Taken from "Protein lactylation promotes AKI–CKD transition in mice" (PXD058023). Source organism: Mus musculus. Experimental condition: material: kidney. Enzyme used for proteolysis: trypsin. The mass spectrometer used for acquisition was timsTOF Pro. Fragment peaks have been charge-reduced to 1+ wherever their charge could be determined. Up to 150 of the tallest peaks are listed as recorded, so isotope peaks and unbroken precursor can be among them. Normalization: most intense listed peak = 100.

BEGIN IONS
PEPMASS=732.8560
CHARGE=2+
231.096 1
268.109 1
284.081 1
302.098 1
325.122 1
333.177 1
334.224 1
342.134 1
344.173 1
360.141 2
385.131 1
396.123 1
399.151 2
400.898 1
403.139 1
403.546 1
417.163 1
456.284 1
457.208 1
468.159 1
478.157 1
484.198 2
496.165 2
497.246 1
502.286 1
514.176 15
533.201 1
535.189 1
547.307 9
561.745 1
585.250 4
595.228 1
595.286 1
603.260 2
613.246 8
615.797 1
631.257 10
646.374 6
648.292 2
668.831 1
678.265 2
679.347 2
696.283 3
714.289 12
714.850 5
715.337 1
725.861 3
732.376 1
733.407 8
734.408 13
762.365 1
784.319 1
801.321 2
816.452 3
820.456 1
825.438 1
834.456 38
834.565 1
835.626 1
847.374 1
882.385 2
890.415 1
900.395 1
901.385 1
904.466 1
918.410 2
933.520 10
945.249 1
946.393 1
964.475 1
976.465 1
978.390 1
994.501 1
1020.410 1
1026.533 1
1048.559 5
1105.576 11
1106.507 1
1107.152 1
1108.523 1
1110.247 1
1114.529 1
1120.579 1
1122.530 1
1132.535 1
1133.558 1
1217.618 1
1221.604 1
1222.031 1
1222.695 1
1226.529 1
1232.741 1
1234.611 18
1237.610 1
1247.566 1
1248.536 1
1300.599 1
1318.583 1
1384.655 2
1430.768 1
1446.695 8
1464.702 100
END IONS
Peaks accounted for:
  333.177 y3 +DAK
  547.307 y4 +K(hib)
  646.374 y5 +V
  834.456 y7 +TS
  933.520 y8 +V
  1048.559 y9 +D
  1105.576 y10 +G
  1234.611 y11 +E
  231.096 b2 +ET
  360.141 b3 +E
  417.163 b4 +G
  631.257 b6 +DV
  918.410 b9 +TSV
  1132.535 b10 +K(hib)
  1247.566 b11 +D
  1318.583 b12 +A
  816.452 y7-H2O
  342.134 b3-H2O
  399.151 b4-H2O
  514.176 b5-H2O
  613.246 b6-H2O
  714.289 b7-H2O
  801.321 b8-H2O
  900.395 b9-H2O
  1114.529 b10-H2O
  1300.599 b12-H2O
  603.260 a6
  890.415 a9
  1464.702 prec
  302.098 int EGD
  502.286 int TSVK(hib)
ID: ETEGDVTSVK(hib)DAK (fairly confident)
PTMs: hydroxyisobutyrylation on K10 | Calculated monoisotopic mass: 1463.6991 Da | Error: -1.1 ppm | Explained intensity: 73% | Bond coverage: 10 of 12